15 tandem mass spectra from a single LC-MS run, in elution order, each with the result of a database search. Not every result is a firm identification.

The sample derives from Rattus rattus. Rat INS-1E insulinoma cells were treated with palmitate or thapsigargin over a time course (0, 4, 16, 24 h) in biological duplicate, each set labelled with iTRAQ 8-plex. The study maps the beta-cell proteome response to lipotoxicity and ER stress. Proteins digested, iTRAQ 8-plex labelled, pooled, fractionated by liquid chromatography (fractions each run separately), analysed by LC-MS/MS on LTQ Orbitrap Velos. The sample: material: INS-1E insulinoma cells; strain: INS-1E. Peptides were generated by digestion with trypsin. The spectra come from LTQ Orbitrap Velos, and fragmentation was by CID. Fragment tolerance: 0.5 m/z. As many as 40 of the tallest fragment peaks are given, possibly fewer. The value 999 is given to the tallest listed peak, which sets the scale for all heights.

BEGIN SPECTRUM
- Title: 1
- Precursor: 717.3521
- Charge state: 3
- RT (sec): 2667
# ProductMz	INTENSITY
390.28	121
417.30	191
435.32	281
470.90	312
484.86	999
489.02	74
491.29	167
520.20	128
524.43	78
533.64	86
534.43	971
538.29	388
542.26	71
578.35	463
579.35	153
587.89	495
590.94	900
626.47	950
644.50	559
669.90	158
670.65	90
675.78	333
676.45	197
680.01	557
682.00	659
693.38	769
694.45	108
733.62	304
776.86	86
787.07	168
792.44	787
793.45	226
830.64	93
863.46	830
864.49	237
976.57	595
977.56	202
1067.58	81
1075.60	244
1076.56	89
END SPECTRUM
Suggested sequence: not identified

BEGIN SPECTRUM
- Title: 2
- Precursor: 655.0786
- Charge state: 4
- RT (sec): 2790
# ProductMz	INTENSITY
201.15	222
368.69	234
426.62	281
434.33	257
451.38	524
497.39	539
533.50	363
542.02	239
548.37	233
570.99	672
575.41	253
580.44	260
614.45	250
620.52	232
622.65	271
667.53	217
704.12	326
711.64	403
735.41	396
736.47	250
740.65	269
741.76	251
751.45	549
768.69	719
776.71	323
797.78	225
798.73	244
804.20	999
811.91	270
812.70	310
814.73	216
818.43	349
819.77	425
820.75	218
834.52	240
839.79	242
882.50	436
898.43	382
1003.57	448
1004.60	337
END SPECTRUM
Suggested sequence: (itraq8)-EGEDM(diox)IAEEHFGSEK(itraq8)IR
How sure: 90%
Identified fragments:
434.33,b1
497.39,y6^2
542.02,b7^2
570.99,y7^2
620.52,b3
704.12,y9^2
735.41,b4
768.69,y10^2
804.20,y11^2
812.70,b11^2
898.43,b5

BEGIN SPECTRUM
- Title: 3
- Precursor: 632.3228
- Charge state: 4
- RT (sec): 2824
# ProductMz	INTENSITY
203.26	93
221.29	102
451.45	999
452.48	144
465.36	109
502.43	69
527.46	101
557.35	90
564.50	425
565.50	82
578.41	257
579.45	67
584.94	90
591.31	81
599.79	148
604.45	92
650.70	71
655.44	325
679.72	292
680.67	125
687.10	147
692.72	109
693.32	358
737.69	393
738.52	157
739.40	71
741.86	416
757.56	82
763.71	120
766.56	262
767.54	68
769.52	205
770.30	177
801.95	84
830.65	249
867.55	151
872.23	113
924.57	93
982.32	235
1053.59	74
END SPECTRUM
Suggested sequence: DHVLLC(cam)EGEDC(cam)K(itraq8)SDLK(itraq8)
How sure: 99%
Identified fragments:
451.45,y1
452.48,y1 iso1
465.36,b4
527.46,b9^2
564.50,y2
565.50,y2 iso1
578.41,b5
579.45,b5 iso1
584.94,b10^2
650.70,y11^3
655.44,b14^3
737.69,y7^2
766.56,y4
767.54,y4 iso1
801.95,y8^2
830.65,y9^2
867.55,b7
872.23,b12-H2O^2
924.57,b8 or b13^2
982.32,b14^2
1053.59,b9

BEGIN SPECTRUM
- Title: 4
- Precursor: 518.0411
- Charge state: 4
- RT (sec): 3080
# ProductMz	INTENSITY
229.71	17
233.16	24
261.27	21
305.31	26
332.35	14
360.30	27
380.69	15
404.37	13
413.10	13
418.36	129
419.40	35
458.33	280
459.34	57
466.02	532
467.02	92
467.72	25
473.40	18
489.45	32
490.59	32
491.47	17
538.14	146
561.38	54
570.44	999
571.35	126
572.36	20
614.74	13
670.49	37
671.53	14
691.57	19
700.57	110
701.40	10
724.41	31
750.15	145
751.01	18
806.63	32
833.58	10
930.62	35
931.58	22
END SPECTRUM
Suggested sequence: (itraq8)-DDN(deam)GK(itraq8)PYVLPSVR
How sure: 85%
Identified fragments:
458.33,y4
459.34,y4 iso1
466.02,y8^2
570.44,b5^2
670.49,y6
671.53,y6 iso1
700.57,b7^2
750.15,b8^2
806.63,b9^2
833.58,y7
930.62,y8
931.58,y8 iso1

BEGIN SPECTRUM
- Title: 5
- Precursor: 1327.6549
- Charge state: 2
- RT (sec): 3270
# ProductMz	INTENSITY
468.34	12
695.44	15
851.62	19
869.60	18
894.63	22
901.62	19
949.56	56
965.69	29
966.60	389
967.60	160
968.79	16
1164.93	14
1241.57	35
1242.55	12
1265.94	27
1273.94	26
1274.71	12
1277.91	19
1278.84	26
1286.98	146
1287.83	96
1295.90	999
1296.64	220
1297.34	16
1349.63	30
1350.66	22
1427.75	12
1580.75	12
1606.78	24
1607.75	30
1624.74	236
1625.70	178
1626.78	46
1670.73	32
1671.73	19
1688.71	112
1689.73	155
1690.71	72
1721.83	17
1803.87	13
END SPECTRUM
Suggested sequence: (itraq8)-YLNRDPTGQP(ox)GGELMLGGTDSR
How sure: 50%
Other candidates: (itraq8)-YLNRDPTGQPGGELM(ox)LGGTDSR (prob. 35%)
Positional isomers that this scan does not fully resolve.
Identified fragments for the leading candidate:
695.44,b3
966.60,b5
967.60,b5 iso1
1349.63,b9
1350.66,b9 iso1
1670.73,y17-H2O
1688.71,y17

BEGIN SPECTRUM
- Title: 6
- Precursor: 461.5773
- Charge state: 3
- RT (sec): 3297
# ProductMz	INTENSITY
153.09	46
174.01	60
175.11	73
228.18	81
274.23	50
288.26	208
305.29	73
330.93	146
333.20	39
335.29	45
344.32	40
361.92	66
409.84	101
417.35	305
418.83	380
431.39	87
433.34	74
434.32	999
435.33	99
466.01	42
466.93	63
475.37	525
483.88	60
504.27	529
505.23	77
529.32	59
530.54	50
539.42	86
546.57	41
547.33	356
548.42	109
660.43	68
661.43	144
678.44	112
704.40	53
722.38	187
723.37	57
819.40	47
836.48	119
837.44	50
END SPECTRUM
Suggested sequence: (itraq8)-ELNW(diox)SELR
How sure: 90%
Identified fragments:
175.11,y1
288.26,y2
361.92,y5^2
409.84,y6-H2O^2
417.35,y3
418.83,y6^2
431.39,b4-H2O^2
434.32,b1
435.33,b1 iso1
475.37,y7^2
483.88,b5^2
504.27,y4
505.23,y4 iso1
529.32,b2-H2O
539.42,b6-H2O^2
547.33,b2
661.43,b3
704.40,y5-H2O
722.38,y5
723.37,y5 iso1
819.40,y6-NH3
836.48,y6
837.44,y6 iso1

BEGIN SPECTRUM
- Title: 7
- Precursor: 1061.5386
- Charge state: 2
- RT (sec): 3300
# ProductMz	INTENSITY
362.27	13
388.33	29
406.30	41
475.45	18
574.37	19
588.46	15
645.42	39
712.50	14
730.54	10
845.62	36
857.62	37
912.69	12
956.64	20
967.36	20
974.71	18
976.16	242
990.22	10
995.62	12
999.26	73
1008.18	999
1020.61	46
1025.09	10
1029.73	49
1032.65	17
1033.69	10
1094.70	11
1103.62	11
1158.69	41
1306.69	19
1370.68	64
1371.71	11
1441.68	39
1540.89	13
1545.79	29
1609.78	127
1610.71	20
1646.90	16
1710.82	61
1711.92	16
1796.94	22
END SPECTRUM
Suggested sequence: none found

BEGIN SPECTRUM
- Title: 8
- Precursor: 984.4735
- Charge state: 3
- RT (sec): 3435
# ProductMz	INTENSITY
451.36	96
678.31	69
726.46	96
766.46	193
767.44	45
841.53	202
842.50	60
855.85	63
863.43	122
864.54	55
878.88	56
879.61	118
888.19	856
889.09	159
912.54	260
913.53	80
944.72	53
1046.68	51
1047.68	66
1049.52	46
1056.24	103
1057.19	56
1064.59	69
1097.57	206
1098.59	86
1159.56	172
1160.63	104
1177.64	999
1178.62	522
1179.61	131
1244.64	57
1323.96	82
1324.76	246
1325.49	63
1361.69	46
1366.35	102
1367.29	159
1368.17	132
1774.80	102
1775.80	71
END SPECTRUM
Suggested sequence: (itraq8)-SLC(cam)TPNSLPSGC(cam)EFGQADM(ox)QK(itraq8)
How sure: 99%
Identified fragments:
451.36,y1
726.46,y3
766.46,b4
841.53,y4
842.50,y4 iso1
863.43,b5
864.54,b5 iso1
878.88,y13-H2O^2
888.19,y13^2
912.54,y5
913.53,y5 iso1
944.72,y14^2
1046.68,b7-H2O
1056.24,b17^2
1064.59,b7
1097.57,y7
1098.59,y7 iso1
1159.56,b8-H2O
1177.64,b8
1178.62,b8 iso1
1244.64,y8
1361.69,b10
1774.80,y13
1775.80,y13 iso1

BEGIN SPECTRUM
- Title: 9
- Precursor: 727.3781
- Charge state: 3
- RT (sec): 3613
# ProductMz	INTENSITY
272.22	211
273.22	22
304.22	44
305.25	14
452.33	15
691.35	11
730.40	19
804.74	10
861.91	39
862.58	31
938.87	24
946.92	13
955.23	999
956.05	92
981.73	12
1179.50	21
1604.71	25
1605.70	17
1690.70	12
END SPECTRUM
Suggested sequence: (itraq8)-FYDNW(diox)IK(itraq8)DADPR
How sure: 35%
Identified fragments:
272.22,y2
452.33,b1
730.40,b3
861.91,b8^2
955.23,b10^2

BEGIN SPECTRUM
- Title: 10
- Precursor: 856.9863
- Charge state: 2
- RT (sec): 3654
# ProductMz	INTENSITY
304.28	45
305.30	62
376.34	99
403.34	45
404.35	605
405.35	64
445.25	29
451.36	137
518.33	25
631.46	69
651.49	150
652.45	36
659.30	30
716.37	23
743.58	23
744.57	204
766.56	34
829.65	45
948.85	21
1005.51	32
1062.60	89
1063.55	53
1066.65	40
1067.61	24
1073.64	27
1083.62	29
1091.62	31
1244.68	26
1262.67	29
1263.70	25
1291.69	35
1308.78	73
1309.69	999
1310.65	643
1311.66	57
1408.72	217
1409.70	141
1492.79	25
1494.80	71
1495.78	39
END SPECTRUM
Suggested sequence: (itraq8)-VPEW(diox)VDTVK(itraq8)
How sure: 85%
Identified fragments:
376.34,a1
404.35,b1
405.35,b1 iso1
451.36,y1
651.49,y3
652.45,y3 iso1
766.56,y4
1062.60,b6
1063.55,b6 iso1
1066.65,y6-NH3
1067.61,y6-NH3 iso1
1083.62,y6
1244.68,b8-H2O
1262.67,b8
1263.70,b8 iso1
1291.69,y8-H2O
1309.69,y8
1310.65,y8 iso1

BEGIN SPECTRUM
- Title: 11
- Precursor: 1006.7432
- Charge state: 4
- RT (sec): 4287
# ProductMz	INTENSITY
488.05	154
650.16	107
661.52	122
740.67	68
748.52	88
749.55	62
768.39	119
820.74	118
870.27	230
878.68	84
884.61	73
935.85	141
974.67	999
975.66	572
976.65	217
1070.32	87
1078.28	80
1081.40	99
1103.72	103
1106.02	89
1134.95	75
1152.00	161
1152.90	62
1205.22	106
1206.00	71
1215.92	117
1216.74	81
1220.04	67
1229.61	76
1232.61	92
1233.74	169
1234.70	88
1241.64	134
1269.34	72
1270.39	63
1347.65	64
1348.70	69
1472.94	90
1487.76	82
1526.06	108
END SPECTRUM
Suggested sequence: unknown

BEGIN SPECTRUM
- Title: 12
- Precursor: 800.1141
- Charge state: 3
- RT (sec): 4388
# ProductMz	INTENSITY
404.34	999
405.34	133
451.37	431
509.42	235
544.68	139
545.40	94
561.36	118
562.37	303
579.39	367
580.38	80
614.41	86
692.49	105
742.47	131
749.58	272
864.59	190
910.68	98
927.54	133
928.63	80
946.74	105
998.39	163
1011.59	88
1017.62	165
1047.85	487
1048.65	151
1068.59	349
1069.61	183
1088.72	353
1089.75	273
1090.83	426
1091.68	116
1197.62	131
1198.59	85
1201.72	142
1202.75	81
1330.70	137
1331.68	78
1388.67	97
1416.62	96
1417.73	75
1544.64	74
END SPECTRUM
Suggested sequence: (itraq8)-VPLQGFAALEGM(ox)N(deam)GIQK(itraq8)
How sure: 99%
Identified fragments:
404.34,b1
405.34,b1 iso1
451.37,y1
509.42,b7^2
544.68,b8^2
561.36,y2-H2O
562.37,y2-NH3
579.39,y2
580.38,y2 iso1
614.41,b3
692.49,y3
742.47,b4
749.58,y4
864.59,y5
910.68,b15^2
946.74,b6
998.39,y16^2
1011.59,y6
1017.62,b7
1068.59,y7
1069.61,y7 iso1
1088.72,b8
1089.75,b8 iso1
1197.62,y8
1198.59,y8 iso1
1201.72,b9
1202.75,b9 iso1
1330.70,b10
1331.68,b10 iso1

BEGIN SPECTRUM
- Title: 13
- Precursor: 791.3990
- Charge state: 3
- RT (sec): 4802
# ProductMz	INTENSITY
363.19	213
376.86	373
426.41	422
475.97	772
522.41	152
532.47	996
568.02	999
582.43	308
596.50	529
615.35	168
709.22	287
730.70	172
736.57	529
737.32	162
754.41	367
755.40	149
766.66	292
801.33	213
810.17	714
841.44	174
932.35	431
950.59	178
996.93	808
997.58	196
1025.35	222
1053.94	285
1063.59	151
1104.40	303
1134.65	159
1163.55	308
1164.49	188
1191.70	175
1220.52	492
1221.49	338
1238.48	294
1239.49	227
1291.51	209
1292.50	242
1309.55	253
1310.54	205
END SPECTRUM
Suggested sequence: (itraq8)-YFHVVIAGPQDSPFEGGTF
How sure: 99%
Identified fragments:
363.19,y4-H2O
376.86,b3^2
426.41,b4^2
475.97,b5^2
532.47,b6^2
568.02,b7^2
596.50,b8^2
615.35,b2
709.22,b10^2
754.41,y7
755.40,y7 iso1
766.66,b11^2
810.17,b12^2
841.44,y8
932.35,b14^2
950.59,b5
996.93,b15^2
1025.35,b16^2
1053.94,b17^2
1063.59,b6
1104.40,b18^2
1134.65,b7
1191.70,b8
1238.48,y12
1239.49,y12 iso1
1291.51,y13-H2O
1292.50,y13-NH3
1309.55,y13
1310.54,y13 iso1

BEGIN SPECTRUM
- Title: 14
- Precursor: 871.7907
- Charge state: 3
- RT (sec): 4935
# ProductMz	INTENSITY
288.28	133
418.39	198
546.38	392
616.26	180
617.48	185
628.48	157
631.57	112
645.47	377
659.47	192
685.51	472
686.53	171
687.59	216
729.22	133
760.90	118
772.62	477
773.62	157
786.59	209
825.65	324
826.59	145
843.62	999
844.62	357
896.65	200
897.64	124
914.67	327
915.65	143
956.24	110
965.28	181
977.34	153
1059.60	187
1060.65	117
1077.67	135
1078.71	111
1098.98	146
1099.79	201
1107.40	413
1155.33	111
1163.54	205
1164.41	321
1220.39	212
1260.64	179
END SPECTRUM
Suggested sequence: (itraq8)-IQVP(ox)NC(cam)DEIFYAGTGNLLLR
How sure: 40%
Identified fragments:
288.28,y2
418.39,b1
546.38,b2
617.48,a3
628.48,y5
645.47,b3
685.51,y6
686.53,y6 iso1
786.59,y7
843.62,y8
844.62,y8 iso1
896.65,y9-H2O
914.67,y9 or b13^2
956.24,b14-H2O^2
965.28,b14^2
1077.67,y10
1078.71,y10 iso1
1098.98,y19^2
1107.40,b17^2
1163.54,b18^2
1220.39,b19^2

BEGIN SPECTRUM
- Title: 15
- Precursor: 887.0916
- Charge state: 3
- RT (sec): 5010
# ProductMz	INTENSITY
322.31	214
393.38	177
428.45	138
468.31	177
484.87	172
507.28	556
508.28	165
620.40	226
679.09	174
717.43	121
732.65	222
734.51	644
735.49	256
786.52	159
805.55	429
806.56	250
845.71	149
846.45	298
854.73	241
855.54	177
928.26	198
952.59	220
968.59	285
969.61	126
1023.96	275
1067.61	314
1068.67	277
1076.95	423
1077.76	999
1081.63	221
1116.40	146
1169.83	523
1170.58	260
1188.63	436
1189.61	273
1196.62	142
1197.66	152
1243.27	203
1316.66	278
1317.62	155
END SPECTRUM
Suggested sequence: (itraq8)-YGM(diox)NC(cam)LIQFEDFANLNAFR
How sure: 85%
Identified fragments:
322.31,y2
393.38,y3
468.31,b1
507.28,y4
508.28,y4 iso1
620.40,y5
717.43,y6-NH3
732.65,b9^2
734.51,y6
735.49,y6 iso1
805.55,y7
806.56,y7 iso1
845.71,b11-H2O^2
854.73,b11^2
928.26,b12^2
952.59,y8
1067.61,y9
1076.95,b15^2
1169.83,b17^2
1170.58,b7-H2O
1188.63,b7
1189.61,b7 iso1
1196.62,y10
1243.27,b18^2
1316.66,b8
1317.62,b8 iso1